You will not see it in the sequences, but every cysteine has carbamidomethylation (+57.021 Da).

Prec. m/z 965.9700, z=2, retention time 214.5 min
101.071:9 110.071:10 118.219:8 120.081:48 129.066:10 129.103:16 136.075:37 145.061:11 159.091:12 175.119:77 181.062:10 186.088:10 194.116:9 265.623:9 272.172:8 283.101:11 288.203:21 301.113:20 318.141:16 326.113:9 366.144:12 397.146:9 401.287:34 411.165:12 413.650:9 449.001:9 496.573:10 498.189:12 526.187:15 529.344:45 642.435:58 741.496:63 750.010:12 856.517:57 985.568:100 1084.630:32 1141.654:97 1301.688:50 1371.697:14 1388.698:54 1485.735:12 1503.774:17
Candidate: AGN[Deamidated]GQNSCGVEDVLQLLR - 99%
Calculated mass: 1929.9214 Da
Precursor mass error: +2.1 ppm
Share of listed intensity explained: 68%
Cleavages seen: 13 of 17
Taxon: Homo sapiens
Neutral mass: 1929.925 Da
Residues whose order the peaks leave open: A1-G2, N3-G4, Q5-S7
Assigned peaks:
101.071 9 a2
110.071 10 n/a
118.219 8 n/a
120.081 48 n/a
129.066 10 b2
129.103 16 n/a
136.075 37 n/a
145.061 11 n/a
159.091 12 n/a
175.119 77 y1
181.062 10 n/a
186.088 10 internal GQ
194.116 9 n/a
265.623 9 n/a
272.172 8 n/a
283.101 11 b4-H2O
288.203 21 y2
301.113 20 b4
318.141 16 n/a
326.113 9 n/a
366.144 12 n/a
397.146 9 n/a
401.287 34 y3
411.165 12 b5-H2O
413.650 9 n/a
449.001 9 n/a
496.573 10 n/a
498.189 12 n/a
526.187 15 b6-NH3
529.344 45 y4
642.435 58 y5
741.496 63 y6
750.010 12 n/a
856.517 57 y7
985.568 100 y8
1084.630 32 y9
1141.654 97 y10
1301.688 50 y11
1371.697 14 y12-NH3
1388.698 54 n/a
1485.735 12 y13-NH3
1503.774 17 n/a

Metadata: The sample under study is from Homo sapiens. Sample conditions: strain: ZR-75-1; material: cultured breast cancer cells; health: breast carcinoma cell line; method: label-free LC-MS/MS, Q Exactive. The peptides result from digestion with trypsin. Method used for fragmentation: HCD.